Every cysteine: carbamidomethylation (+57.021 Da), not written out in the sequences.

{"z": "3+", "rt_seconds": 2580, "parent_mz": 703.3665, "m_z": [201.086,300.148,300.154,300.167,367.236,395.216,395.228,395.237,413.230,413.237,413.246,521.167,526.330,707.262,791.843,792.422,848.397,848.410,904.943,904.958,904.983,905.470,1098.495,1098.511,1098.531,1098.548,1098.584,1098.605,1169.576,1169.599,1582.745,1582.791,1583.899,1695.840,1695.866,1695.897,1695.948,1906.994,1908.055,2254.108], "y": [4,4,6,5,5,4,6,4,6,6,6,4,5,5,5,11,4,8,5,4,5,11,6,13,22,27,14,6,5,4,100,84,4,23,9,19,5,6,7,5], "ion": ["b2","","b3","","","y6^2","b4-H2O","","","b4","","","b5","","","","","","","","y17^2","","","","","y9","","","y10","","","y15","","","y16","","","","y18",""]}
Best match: EAVILPSASAAPPDEDLKER
Certainty: 0.90
Cleavages seen: 7 of 19
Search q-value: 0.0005
Protein match: Vicilin-like seed storage protein At2g28490 (LOC107954241, A0A1U8P4G8)
Neutral mass: 2107.078 Da
Residues the ladder does not order: E1-A2, P6-A10, P12-D14, E15-R20

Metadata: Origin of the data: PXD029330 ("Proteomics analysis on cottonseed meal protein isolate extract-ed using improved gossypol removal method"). Species sampled: Gossypium hirsutum. The peptides result from digestion with trypsin. Instrument = TripleTOF 6600.